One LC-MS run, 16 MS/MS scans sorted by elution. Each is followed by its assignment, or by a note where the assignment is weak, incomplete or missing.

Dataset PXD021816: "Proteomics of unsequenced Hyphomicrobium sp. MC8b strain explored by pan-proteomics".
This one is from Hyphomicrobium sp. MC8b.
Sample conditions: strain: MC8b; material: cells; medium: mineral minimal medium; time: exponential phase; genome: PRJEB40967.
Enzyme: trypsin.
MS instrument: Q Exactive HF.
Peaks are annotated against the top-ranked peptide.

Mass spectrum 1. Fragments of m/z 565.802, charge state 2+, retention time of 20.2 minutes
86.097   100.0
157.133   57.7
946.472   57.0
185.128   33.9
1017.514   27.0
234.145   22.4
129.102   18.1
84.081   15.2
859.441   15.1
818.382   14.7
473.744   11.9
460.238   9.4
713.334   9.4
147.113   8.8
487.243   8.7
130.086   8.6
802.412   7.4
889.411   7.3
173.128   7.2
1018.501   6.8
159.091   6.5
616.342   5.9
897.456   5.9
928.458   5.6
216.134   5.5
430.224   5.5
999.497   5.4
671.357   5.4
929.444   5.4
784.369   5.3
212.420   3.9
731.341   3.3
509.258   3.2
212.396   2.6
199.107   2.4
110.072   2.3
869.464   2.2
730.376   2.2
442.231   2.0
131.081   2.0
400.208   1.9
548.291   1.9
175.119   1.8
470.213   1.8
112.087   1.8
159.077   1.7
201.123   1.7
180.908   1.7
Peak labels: none
Top hit: unidentified
Measured neutral mass: 1129.589 Da

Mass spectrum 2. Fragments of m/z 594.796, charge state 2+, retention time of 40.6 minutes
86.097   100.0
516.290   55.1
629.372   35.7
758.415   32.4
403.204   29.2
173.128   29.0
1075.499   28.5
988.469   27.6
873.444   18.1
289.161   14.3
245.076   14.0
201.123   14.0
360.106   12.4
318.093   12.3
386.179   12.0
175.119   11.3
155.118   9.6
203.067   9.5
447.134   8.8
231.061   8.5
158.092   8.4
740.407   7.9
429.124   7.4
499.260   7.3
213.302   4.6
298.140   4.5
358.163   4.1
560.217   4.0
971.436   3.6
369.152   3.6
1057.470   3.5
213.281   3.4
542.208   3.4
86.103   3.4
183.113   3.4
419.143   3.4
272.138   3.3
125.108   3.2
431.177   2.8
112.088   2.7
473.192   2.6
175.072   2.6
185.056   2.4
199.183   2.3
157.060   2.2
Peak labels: none
Top hit: none found
Measured neutral mass: 1187.577 Da

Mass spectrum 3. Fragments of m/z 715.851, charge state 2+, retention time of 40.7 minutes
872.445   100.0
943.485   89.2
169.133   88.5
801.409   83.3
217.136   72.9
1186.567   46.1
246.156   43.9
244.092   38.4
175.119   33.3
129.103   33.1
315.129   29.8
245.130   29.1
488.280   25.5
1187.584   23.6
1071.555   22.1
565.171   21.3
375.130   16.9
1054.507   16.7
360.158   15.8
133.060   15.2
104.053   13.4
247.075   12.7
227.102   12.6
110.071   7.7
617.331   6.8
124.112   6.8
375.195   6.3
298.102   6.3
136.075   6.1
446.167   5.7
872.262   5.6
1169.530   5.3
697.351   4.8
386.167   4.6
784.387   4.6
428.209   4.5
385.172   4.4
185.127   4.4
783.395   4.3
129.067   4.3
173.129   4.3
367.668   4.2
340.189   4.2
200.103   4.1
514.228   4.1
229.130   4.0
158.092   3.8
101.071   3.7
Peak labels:
* 101.071 = immonium Q
* 104.053 = immonium M
* 158.092 = y1-NH3
* 175.119 = y1
* 200.103 = QA internal
* 217.136 = a2
* 227.102 = PE internal
* 244.092 = DQ internal
* 245.130 = b2
* 247.075 = MD internal
* 315.129 = DQA internal
* 340.189 = PEI internal
* 360.158 = b3
* 375.130 = MDQ internal
* 375.195 = y3
* 385.172 = ASPE internal
* 386.167 = DQAA internal
* 428.209 = y8-NH3++
* 446.167 = MDQA internal
* 488.280 = y4
* 617.331 = y5
* 697.351 = y6-NH3
* 783.395 = y7-H2O
* 784.387 = y7-NH3
* 801.409 = y7
* 872.445 = y8
* 943.485 = y9
* 1054.507 = y10-NH3
* 1071.555 = y10
* 1169.530 = y11-NH3
* 1186.567 = y11
Top hit: LMDQAASPEIE[Methyl]GR
Posterior probability: 70%
Also possible: LMDQAASPEIEGR[Methyl], probability 10%
The doubt is over which residue is modified.
Measured neutral mass: 1429.687 Da

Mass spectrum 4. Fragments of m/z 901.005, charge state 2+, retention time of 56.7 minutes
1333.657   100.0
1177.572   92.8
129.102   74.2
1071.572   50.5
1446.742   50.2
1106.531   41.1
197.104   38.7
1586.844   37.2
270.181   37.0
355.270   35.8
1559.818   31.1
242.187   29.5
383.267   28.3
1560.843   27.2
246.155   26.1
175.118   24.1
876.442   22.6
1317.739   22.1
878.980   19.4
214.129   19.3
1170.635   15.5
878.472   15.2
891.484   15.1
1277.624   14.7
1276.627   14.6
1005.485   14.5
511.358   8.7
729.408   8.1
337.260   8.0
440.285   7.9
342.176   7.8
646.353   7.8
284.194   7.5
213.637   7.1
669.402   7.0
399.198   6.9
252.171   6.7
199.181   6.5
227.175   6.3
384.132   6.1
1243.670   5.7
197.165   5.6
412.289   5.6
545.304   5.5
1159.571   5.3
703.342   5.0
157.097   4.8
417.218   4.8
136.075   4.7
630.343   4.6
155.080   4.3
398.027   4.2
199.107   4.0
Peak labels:
* 129.102 = GV-CO internal
* 157.097 = GV internal
* 175.118 = y1
* 199.181 = LL-CO internal
* 227.175 = LL internal
* 242.187 = b2
* 246.155 = y2
* 270.181 = LGV internal
* 284.194 = LLG internal
* 337.260 = b3-H2O
* 355.270 = b3
* 383.267 = LLGV internal
* 412.289 = KLLG internal
* 545.304 = y5
* 646.353 = y6
* 876.442 = y8
* 1106.531 = y10
* 1159.571 = y11-H2O
* 1177.572 = y11
* 1276.627 = y12
* 1277.624 = y12 M+1
* 1333.657 = y13
* 1446.742 = y14
* 1559.818 = y15
Top hit: IKLLGVASE[Methyl]SE[Methyl]TGIEAR
Posterior probability: 55%
Measured neutral mass: 1799.995 Da

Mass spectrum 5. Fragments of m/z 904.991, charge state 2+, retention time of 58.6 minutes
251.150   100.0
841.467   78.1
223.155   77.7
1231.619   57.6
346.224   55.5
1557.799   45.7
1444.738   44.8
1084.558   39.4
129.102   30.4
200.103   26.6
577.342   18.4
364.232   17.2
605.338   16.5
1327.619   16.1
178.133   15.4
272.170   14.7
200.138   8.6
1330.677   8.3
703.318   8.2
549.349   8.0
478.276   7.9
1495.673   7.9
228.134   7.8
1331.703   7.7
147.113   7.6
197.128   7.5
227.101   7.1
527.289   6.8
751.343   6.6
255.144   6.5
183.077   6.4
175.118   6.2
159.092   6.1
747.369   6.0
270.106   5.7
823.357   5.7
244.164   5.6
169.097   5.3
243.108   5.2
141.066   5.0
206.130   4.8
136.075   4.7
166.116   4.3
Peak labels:
* 136.075 = immonium Y
* 175.118 = y1
* 200.138 = IN-CO internal
* 223.155 = a2
* 228.134 = IN internal
* 251.150 = b2
* 255.144 = y2-NH3
* 272.170 = y2
* 346.224 = b3-H2O
* 364.232 = b3
* 478.276 = b4
* 549.349 = a5
* 577.342 = b5
* 605.338 = y5
* 841.467 = y7
* 1084.558 = y10
* 1231.619 = y11
* 1330.677 = y12
* 1444.738 = y13
* 1557.799 = y14
Top hit: HLINVFGADHVGYIPR as its M+1 isotope
Posterior probability: 99%
Explained intensity: 75% | Measured neutral mass: 1807.967 Da (M+1 peak)

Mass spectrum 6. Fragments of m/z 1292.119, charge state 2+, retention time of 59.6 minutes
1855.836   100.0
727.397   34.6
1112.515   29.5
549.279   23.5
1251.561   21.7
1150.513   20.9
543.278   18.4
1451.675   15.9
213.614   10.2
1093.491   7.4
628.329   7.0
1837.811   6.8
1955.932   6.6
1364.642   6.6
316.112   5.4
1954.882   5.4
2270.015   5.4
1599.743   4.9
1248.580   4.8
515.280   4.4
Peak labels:
* 316.112 = GEE internal
* 549.279 = y5
* 628.329 = b6
* 727.397 = b7
* 1093.491 = y11
* 1150.513 = y12
* 1251.561 = y13
* 1364.642 = y14
* 1451.675 = y15
* 1837.811 = y18-H2O
* 1855.836 = y18
* 1954.882 = y19
* 2270.015 = y22
Top hit: LAKGEEVPC[Carbamidomethyl]FSLTGPTSGSDAATMR as its M+1 isotope
Posterior probability: 90%
Explained intensity: 77% | Measured neutral mass: 2582.223 Da (M+1 peak)

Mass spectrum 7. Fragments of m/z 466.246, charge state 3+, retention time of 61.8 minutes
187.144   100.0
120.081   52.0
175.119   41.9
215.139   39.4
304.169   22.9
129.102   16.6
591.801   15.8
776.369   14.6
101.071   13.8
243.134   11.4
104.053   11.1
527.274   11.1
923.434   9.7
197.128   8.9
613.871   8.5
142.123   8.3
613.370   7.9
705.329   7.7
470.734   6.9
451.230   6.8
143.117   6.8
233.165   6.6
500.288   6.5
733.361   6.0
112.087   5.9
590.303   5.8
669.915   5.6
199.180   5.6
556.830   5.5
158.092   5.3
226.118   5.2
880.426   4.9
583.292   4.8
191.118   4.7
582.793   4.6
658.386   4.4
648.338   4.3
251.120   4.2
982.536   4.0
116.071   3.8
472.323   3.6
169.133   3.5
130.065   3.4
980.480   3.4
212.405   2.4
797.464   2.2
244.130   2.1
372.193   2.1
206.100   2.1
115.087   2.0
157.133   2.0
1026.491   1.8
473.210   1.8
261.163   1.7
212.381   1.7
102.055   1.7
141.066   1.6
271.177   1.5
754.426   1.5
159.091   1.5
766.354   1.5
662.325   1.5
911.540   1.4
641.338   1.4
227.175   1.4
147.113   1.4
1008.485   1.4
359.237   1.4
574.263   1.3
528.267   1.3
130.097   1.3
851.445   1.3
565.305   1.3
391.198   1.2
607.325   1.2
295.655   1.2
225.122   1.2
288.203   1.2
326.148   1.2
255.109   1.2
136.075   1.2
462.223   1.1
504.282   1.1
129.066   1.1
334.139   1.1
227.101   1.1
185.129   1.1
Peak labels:
* 102.055 = immonium E
* 112.087 = immonium R-NH3
* 120.081 = immonium F
* 158.092 = y1-NH3
* 175.119 = y1
* 187.144 = a2
* 197.128 = b2-H2O
* 215.139 = b2
* 225.122 = LE-H2O internal
* 226.118 = y3++
* 243.134 = LE internal
* 295.655 = y4-NH3++
* 304.169 = y4++
* 334.139 = FAD internal
* 451.230 = y3
* 462.223 = y7-NH3++
* 470.734 = y7++
* 527.274 = y8++
* 582.793 = y9-H2O++
* 583.292 = y9-NH3++
* 590.303 = y4-NH3
* 591.801 = y9++
* 607.325 = y4
* 648.338 = y10++
* 705.329 = y5-NH3
* 776.369 = y6-NH3
* 923.434 = y7-NH3
Top hit: TLELFADRFT[Formyl]R
Posterior probability: 90%
Explained intensity: 66% | Source protein: Transcriptional regulator, ArsR family (SAMN04488557_4058, A0A1I7NWI7) | Measured neutral mass: 1395.716 Da

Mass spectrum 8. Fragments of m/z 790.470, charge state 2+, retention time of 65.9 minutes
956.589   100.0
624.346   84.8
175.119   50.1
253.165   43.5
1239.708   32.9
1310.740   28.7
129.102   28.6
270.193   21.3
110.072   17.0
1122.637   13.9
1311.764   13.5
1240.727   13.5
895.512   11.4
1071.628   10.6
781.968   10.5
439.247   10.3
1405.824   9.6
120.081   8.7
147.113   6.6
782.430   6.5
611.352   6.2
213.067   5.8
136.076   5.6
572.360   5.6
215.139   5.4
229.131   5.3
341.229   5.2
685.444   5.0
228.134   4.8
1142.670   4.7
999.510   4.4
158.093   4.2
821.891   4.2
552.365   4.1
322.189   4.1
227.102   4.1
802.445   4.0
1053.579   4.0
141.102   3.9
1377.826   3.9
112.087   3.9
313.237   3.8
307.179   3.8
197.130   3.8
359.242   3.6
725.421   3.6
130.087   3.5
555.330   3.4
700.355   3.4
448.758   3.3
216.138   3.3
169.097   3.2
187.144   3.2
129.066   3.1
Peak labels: none
Top hit: none found
Measured neutral mass: 1578.925 Da

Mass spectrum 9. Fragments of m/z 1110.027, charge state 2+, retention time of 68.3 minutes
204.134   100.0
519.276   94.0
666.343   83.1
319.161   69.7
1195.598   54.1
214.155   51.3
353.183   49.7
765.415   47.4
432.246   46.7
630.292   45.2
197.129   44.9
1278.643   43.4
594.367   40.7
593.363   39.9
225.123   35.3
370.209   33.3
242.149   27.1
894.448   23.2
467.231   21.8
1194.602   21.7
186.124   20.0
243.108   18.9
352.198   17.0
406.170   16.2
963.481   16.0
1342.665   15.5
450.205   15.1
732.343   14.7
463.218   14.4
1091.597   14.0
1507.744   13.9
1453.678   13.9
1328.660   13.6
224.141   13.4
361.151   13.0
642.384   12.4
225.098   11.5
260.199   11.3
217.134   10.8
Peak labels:
* 186.124 = y2-H2O
* 204.134 = y2
* 319.161 = y3
* 406.170 = QNY internal
* 432.246 = y4
* 463.218 = EVFS internal
* 519.276 = y5
* 666.343 = y6
* 765.415 = y7
* 894.448 = y8
Top hit: NLQNYTQM[Oxidation]GGSLEVFSLDGK as its M+2 isotope
Posterior probability: 35%
Also possible: NLQN[Deamidated]YTQM[Oxidation]GGSLEVFSLDGK as its M+1 isotope, probability 25%; N[Deamidated]LQNYTQM[Oxidation]GGSLEVFSLDGK as its M+1 isotope, probability 20%; NLQNYTQ[Deamidated]M[Oxidation]GGSLEVFSLDGK as its M+1 isotope, probability 5%
Either deamidation, or the instrument picked a heavier isotope.
Measured neutral mass: 2218.039 Da (M+2 peak)

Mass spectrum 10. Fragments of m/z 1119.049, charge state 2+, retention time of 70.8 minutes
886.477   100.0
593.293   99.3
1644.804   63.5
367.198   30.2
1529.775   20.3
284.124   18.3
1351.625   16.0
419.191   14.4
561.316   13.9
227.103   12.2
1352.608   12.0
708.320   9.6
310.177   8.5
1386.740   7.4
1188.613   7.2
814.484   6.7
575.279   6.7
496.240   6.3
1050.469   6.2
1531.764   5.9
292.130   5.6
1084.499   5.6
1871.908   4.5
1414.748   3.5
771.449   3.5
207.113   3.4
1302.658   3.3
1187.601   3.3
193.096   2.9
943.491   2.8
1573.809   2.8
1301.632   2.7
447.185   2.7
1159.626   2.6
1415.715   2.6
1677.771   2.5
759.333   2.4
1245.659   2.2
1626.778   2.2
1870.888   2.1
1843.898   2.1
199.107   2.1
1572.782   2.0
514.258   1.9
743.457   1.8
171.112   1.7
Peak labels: none
Top hit: not identified
Measured neutral mass: 2236.083 Da

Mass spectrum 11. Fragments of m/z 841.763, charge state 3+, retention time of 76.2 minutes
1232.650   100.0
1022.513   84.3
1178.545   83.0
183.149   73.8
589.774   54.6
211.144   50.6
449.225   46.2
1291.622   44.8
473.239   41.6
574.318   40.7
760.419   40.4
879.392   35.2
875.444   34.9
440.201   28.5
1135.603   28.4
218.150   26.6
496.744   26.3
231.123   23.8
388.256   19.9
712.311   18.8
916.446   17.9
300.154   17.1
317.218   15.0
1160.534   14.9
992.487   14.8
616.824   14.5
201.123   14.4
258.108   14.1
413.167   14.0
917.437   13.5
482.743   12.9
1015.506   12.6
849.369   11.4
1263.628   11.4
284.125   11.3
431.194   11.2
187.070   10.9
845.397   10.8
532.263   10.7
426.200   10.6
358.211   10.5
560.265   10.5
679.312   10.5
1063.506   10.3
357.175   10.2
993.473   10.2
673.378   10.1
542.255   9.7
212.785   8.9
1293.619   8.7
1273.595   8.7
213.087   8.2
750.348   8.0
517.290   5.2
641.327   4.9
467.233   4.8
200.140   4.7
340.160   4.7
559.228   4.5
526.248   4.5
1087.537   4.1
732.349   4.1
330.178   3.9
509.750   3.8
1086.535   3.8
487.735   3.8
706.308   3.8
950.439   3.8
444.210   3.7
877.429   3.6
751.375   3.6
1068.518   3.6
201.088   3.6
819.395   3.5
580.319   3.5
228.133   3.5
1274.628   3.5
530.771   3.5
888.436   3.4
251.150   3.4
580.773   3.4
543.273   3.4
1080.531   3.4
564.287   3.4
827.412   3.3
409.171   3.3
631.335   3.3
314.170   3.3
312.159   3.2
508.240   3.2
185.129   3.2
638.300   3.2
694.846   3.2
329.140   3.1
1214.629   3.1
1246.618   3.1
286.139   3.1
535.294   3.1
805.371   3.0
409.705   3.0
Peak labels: none
Top hit: no peptide assigned
Measured neutral mass: 2522.267 Da

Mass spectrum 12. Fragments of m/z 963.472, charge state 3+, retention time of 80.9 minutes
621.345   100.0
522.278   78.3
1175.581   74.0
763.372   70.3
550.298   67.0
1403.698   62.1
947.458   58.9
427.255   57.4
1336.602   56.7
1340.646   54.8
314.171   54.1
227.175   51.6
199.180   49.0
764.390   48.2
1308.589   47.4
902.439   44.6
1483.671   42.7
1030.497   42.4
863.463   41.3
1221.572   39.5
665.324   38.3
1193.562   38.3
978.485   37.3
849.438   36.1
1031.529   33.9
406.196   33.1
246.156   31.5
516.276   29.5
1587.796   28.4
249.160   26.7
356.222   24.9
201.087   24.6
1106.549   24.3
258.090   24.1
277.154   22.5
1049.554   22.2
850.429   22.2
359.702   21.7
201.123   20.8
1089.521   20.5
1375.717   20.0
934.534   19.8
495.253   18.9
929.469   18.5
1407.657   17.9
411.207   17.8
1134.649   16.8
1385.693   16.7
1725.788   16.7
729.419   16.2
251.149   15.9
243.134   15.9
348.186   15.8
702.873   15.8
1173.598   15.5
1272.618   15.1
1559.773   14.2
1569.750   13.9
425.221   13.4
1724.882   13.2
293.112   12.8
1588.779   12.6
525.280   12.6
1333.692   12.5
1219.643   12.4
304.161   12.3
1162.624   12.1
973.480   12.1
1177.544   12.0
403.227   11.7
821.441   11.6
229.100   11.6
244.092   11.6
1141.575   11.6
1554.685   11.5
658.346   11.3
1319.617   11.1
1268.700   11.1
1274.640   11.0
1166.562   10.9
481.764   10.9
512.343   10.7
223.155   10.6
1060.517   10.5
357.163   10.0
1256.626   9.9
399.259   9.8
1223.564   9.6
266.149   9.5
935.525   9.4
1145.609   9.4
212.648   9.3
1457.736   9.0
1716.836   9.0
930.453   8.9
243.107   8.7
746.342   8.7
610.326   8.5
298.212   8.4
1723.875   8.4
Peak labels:
* 243.107 = GNA internal
* 304.161 = y2
* 314.171 = DVV internal
* 359.702 = b6++
* 403.227 = y3
* 425.221 = b7++
* 481.764 = b8++
* 516.276 = b9-H2O++
* 522.278 = b4
* 525.280 = b9++
* 550.298 = y4
* 610.326 = b11++
* 621.345 = b5
* 658.346 = b12-H2O++
* 665.324 = y5
* 702.873 = b13++
* 764.390 = y6
* 821.441 = a7
* 849.438 = b7
* 863.463 = y7
* 978.485 = y8
* 1031.529 = b9-H2O
* 1049.554 = b9
* 1089.521 = y9-NH3
* 1106.549 = y9
* 1134.649 = a10
* 1145.609 = b10-NH3
* 1162.624 = b10
* 1219.643 = b11
* 1221.572 = y10
* 1333.692 = b12
* 1336.602 = y11
* 1483.671 = y12
* 1554.685 = y13
* 1725.788 = y15
Top hit: IRHDVPMLSLGNAFDDQDVVDFVER as its M+1 isotope
Posterior probability: 99%
Explained intensity: 41% | Source protein: DNA ligase (ligA, A0A1I7MU40) | Measured neutral mass: 2887.394 Da (M+1 peak)

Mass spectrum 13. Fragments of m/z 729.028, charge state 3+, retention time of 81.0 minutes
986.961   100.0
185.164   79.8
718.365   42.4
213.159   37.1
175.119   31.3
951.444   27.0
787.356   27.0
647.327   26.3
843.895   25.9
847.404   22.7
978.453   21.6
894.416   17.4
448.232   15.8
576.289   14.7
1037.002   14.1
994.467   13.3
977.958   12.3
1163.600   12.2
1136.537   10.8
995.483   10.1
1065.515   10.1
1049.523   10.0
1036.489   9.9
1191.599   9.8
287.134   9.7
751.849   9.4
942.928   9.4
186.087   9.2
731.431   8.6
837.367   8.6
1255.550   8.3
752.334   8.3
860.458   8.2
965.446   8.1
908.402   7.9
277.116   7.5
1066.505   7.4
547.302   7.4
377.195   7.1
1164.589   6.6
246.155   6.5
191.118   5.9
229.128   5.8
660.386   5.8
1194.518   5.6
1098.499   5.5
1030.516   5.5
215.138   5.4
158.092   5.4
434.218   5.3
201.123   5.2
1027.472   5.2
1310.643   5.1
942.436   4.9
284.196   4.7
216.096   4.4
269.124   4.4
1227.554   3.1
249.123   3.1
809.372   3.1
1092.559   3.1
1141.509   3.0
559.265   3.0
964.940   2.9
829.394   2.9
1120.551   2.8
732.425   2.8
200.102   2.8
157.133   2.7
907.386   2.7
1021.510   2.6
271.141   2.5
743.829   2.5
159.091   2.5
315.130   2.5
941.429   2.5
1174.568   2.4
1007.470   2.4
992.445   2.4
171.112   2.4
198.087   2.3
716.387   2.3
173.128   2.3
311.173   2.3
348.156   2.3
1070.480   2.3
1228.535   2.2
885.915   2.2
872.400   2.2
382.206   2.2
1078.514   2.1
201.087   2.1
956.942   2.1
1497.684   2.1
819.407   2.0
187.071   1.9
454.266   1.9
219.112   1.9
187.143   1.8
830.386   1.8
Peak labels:
* 158.092 = y1-NH3
* 171.112 = VA internal
* 175.119 = y1
* 185.164 = a2
* 186.087 = AN internal
* 187.143 = TL-CO internal
* 191.118 = AF-CO internal
* 198.087 = NT-H2O internal
* 200.102 = AQ internal
* 201.087 = EA internal
* 213.159 = b2
* 215.138 = TL internal
* 216.096 = NT internal
* 219.112 = AF internal
* 229.128 = y2-NH3
* 246.155 = y2
* 249.123 = FE-CO internal
* 269.124 = ANT-H2O internal
* 271.141 = AAQ internal
* 277.116 = FE internal
* 284.196 = b3
* 287.134 = ANT internal
* 348.156 = AFE internal
* 377.195 = y3
* 448.232 = y4
* 559.265 = y5-NH3
* 576.289 = y5
* 647.327 = y6
* 718.365 = y7
* 787.356 = y15++
* 829.394 = y8-H2O
* 830.386 = y8-NH3
* 843.895 = y16++
* 847.404 = y8
* 885.915 = y17-NH3++
* 894.416 = y17++
* 942.436 = y18-H2O++
* 942.928 = y18-NH3++
* 951.444 = y18++
* 977.958 = y19-H2O++
* 978.453 = y19-NH3++
* 986.961 = y19++
* 994.467 = y9
* 1027.472 = y20-H2O++
* 1036.489 = y20++
* 1049.523 = b10
* 1065.515 = y10
* 1092.559 = a11
* 1120.551 = b11
* 1136.537 = y11
* 1163.600 = a12
* 1174.568 = b12-NH3
* 1191.599 = b12
Top hit: IVANTLANTEAAFEAAQAMAR plus a sodium ion in place of a proton (+21.982 Da), site not determined
Posterior probability: 90%
Source protein: Phasin domain-containing protein (SAMN04488557_3323, A0A1I7NSX7) | Measured neutral mass: 2184.062 Da

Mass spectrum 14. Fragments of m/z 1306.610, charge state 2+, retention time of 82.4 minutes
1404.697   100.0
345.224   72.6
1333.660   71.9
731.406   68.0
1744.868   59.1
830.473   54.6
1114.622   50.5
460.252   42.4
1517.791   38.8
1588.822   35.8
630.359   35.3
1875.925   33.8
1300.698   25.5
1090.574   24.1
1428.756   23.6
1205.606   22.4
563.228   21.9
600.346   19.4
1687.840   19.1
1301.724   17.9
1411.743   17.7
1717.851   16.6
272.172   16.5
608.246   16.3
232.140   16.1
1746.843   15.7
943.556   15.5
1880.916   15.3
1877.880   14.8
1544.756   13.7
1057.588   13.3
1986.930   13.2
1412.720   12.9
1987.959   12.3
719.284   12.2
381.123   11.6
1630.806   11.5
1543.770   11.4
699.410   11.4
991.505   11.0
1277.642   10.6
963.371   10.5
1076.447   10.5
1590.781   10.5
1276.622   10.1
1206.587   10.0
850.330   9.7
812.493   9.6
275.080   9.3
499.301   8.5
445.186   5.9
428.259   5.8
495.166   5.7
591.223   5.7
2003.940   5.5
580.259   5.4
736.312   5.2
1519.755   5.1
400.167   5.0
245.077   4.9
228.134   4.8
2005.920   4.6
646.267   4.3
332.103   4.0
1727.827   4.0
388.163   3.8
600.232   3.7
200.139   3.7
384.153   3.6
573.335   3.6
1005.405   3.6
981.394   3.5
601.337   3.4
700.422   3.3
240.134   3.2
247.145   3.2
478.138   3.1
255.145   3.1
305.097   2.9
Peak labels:
* 200.139 = NL-CO internal
* 228.134 = NL internal
* 232.140 = y2
* 275.080 = C[Carbamidomethyl]N internal
* 332.103 = GC[Carbamidomethyl]N internal
* 345.224 = y3
* 381.123 = b3
* 388.163 = C[Carbamidomethyl]NL internal
* 445.186 = GC[Carbamidomethyl]NL internal
* 460.252 = y4
* 478.138 = b4-NH3
* 495.166 = b4
* 573.335 = y5
* 580.259 = a5
* 591.223 = b5-NH3
* 608.246 = b5
* 630.359 = y6
* 719.284 = b6-NH3
* 731.406 = y7
* 736.312 = b6
* 830.473 = y8
* 850.330 = b7-NH3
* 943.556 = y9
* 963.371 = b9-H2O
* 981.394 = b9
* 1057.588 = y10
* 1114.622 = y11
* 1300.698 = y12
* 1411.743 = y13-NH3
* 1428.756 = y13
* 1543.770 = y14
* 1630.806 = y15
* 1687.840 = y16
* 1727.827 = y17-NH3
* 1744.868 = y17
* 1986.930 = y19-NH3
* 2003.940 = y19
Top hit: YGC[Carbamidomethyl]NLQMGGSDQWGNIVTGIDLGR as its M+1 isotope
Posterior probability: 99%
Explained intensity: 51% | Measured neutral mass: 2611.205 Da (M+1 peak)

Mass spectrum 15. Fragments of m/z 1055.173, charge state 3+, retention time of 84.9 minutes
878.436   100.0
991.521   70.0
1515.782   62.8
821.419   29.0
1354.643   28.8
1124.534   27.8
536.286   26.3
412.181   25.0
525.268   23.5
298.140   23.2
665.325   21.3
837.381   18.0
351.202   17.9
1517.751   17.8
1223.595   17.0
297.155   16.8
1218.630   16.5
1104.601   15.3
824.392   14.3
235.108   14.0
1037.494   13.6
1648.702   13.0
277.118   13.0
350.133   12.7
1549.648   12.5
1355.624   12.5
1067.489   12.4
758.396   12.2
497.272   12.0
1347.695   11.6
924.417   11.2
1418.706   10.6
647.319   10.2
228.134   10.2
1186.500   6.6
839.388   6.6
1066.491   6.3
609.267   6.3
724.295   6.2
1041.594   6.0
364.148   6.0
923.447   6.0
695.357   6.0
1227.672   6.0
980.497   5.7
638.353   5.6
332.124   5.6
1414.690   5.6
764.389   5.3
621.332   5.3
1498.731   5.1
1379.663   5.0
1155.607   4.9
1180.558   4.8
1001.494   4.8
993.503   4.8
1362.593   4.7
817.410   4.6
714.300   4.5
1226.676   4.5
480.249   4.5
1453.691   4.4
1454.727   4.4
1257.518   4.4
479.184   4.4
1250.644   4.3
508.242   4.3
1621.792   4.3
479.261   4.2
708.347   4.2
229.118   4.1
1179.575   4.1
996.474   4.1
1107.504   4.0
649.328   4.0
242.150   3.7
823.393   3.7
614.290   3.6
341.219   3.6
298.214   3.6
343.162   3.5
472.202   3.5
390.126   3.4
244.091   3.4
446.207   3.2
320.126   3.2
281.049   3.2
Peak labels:
* 228.134 = LGG internal
* 332.124 = SFD-H2O internal
* 341.219 = NLL internal
* 343.162 = GGVE internal
* 350.133 = SFD internal
* 351.202 = y3
* 446.207 = b4
* 479.261 = y4
* 536.286 = y5
* 609.267 = b5
* 647.319 = y6-H2O
* 665.325 = y6
* 724.295 = b6
* 764.389 = y7
* 821.419 = y8
* 837.381 = b7
* 878.436 = y9
* 924.417 = b8
* 991.521 = y10
* 1037.494 = y20-NH3++
* 1104.601 = y11
* 1186.500 = b10
* 1218.630 = y12
Top hit: GMKEYDISFDN[Deamidated]FEVPAVNLLGGVEGQGFK as its M+2 isotope
Posterior probability: 75%
Also possible: GMKEYDISFDNFEVPAVNLLGGVEGQGFK as its M+3 isotope, probability 15%
Either deamidation, or the instrument picked a heavier isotope.
Source protein: Acyl-CoA dehydrogenase domain-containing protein (HYPDE_23628, N0B796) | Measured neutral mass: 3162.497 Da (M+2 peak)

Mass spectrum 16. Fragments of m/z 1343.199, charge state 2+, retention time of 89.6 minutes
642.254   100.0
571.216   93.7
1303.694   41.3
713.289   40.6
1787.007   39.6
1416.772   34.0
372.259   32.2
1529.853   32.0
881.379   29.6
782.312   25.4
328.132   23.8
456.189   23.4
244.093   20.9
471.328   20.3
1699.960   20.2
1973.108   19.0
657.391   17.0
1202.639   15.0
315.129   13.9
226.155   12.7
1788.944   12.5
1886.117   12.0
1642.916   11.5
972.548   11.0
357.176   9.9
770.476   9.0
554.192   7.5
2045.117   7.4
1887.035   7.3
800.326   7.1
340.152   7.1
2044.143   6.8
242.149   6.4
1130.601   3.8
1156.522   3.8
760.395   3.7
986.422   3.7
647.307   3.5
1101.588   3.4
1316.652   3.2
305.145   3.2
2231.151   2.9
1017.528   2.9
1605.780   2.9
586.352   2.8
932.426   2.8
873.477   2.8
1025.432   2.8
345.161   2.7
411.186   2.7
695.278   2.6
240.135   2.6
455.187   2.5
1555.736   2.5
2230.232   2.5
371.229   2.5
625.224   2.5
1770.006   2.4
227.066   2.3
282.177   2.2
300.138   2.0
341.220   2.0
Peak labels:
* 226.155 = PK internal
* 242.149 = LQ internal
* 244.093 = QD internal
* 300.138 = a3
* 315.129 = QDA internal
* 328.132 = b3
* 357.176 = LQD internal
* 371.229 = SGLL internal
* 372.259 = y3
* 456.189 = b4
* 471.328 = y4
* 554.192 = b5-NH3
* 571.216 = b5
* 586.352 = y5
* 625.224 = b6-NH3
* 642.254 = b6
* 657.391 = y6
* 695.278 = b7-H2O
* 713.289 = b7
* 770.476 = y7
* 782.312 = b8-H2O
* 800.326 = b8
* 881.379 = b9-H2O
* 972.548 = y9
* 986.422 = b10
* 1025.432 = b11-H2O
* 1101.588 = y10
* 1156.522 = b12
* 1202.639 = y11
* 1303.694 = y12
* 1416.772 = y13
* 1529.853 = y14
* 1699.960 = y16
* 1787.007 = y17
* 1973.108 = y19
* 2044.143 = y20
Top hit: C[Pyro-carbamidomethyl]ALQDAASVSGLLITTEAMIADVPKK
Posterior probability: 70%
Measured neutral mass: 2684.383 Da